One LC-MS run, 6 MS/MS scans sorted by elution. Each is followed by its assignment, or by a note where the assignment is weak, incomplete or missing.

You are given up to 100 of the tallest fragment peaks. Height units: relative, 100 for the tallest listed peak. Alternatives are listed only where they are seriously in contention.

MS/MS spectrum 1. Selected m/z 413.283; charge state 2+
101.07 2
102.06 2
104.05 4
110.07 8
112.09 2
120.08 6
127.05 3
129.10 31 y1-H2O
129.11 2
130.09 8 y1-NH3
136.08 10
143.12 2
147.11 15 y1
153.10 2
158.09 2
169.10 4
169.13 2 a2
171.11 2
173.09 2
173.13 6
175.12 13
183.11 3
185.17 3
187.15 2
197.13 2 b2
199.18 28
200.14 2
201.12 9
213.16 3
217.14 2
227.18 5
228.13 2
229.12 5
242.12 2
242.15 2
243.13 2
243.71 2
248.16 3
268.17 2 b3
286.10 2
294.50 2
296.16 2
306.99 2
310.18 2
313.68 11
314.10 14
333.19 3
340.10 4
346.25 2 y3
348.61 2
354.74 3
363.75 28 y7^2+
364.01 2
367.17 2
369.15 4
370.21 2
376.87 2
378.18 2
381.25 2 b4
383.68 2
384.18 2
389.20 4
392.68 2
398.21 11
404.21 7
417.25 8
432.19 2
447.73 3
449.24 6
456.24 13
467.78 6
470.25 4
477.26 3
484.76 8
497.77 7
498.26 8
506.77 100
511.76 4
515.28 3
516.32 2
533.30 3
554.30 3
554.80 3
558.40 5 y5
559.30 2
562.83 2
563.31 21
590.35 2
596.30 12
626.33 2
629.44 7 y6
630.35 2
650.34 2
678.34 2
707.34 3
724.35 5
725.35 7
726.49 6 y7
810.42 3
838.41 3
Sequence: VPALVAKK [highly likely]

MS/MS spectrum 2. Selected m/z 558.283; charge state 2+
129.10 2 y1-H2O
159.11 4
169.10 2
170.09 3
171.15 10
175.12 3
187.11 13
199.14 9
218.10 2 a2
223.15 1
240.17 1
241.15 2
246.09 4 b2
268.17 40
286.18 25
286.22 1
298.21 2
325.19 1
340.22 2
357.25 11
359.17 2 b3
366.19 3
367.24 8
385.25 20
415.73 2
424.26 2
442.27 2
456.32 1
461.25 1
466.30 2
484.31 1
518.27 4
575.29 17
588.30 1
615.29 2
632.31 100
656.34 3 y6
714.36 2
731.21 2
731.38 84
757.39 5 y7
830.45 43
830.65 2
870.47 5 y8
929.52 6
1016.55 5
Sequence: NMLTVSDAHK [about even]
Probably co-isolated: VSVVVGGGNTAR [z=2] - 175.12 is y1, 187.11 is b2, 286.18 is b3, 385.25 is b4, 461.25 is y4, 484.31 is b5, 518.27 is y5, 575.29 is y6, 632.31 is y7, 731.38 is y8, 830.45 is y9, 929.52 is y10, 1016.55 is y11

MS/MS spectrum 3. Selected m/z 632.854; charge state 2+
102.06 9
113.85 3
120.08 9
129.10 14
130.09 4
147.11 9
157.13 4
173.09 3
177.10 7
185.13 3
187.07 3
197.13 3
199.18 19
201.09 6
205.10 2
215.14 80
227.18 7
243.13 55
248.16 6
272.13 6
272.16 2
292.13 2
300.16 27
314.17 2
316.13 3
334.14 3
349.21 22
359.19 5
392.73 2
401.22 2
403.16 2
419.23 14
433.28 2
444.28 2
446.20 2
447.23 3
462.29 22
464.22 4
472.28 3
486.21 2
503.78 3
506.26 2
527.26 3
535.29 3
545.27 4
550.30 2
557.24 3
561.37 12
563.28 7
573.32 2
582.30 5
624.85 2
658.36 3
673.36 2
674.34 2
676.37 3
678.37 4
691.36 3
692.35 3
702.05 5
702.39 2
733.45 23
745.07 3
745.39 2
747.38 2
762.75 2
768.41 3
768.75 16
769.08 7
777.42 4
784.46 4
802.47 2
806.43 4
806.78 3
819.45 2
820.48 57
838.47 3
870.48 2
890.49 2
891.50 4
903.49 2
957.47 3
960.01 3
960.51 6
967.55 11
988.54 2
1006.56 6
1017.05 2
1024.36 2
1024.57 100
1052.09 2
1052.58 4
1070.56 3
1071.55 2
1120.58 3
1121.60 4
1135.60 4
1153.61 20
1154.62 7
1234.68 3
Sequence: unassigned

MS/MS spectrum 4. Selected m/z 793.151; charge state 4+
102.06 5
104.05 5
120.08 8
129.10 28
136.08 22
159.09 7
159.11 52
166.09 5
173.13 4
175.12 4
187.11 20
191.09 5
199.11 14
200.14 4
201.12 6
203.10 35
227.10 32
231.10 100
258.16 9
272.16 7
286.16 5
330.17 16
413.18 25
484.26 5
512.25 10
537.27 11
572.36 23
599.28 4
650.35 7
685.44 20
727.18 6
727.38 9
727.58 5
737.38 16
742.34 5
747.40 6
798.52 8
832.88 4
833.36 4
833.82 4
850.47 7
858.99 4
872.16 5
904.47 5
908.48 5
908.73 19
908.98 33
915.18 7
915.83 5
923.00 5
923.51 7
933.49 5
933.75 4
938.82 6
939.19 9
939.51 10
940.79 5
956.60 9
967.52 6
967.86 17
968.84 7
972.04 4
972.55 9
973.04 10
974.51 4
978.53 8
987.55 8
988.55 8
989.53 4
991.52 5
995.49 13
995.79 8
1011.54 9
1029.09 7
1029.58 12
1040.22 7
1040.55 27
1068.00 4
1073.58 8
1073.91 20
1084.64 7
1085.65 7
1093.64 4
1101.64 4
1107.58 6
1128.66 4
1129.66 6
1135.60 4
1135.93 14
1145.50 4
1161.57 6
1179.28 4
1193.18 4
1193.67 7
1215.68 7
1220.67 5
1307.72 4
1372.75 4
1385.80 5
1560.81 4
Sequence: not identified
Seems to contain ions of: TEVPEWVSMSAEDIEAKIVEMAKDGKQSAIIGNILR [z=5] - 175.12 is y1, 231.10 is b2, 330.17 is b3, 685.44 is y6, 742.34 is b6, 798.52 is y7, 1084.64 is y10

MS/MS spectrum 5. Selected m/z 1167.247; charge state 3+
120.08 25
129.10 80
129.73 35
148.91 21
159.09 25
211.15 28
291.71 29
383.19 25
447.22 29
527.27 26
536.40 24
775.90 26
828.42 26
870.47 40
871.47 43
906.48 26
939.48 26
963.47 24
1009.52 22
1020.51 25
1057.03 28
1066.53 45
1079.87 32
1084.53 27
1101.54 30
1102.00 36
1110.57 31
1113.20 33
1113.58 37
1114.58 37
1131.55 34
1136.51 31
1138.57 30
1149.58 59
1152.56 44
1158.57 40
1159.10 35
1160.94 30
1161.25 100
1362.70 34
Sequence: unknown

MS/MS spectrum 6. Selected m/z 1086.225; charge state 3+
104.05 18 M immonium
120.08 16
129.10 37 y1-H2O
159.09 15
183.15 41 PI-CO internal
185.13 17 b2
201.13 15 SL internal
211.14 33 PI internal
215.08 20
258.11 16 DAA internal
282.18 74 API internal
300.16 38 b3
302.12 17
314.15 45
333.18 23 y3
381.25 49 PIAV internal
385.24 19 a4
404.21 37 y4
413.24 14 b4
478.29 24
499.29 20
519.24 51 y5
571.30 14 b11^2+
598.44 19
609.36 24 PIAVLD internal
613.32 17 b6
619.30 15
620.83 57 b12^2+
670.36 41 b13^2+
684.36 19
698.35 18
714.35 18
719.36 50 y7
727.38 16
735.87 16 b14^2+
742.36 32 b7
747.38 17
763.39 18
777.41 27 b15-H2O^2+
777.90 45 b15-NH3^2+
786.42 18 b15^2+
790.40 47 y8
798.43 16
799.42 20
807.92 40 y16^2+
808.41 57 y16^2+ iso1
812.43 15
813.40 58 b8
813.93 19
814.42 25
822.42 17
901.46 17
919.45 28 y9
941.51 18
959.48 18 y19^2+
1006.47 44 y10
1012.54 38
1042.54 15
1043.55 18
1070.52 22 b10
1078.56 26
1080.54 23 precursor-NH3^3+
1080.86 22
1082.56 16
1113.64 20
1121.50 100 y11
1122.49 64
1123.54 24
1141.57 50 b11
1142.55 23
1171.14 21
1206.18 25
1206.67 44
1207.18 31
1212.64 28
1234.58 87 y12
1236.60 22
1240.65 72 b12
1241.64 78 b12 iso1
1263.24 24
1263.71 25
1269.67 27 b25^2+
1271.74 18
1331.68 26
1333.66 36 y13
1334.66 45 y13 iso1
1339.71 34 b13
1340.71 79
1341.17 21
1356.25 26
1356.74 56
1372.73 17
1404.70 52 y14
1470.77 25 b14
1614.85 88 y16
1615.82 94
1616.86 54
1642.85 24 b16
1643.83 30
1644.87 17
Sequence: LADIEAEAKEAVVMTAPIAVLDSEASLDAADK [almost certain]

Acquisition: Species in the dataset: Nitratidesulfovibrio vulgaris str. Hildenborough and Methanococcus maripaludis S2. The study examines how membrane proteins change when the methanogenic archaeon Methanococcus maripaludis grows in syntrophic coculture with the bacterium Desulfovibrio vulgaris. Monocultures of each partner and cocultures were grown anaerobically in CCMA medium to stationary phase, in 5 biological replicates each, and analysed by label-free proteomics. Experimental condition: treatment: monoculture; material: whole cells; medium: CCMA medium, anaerobic, 37 °C; time: stationary phase. For digestion, trypsin was used. Data were collected with HCD fragmentation on Orbitrap Exploris 480.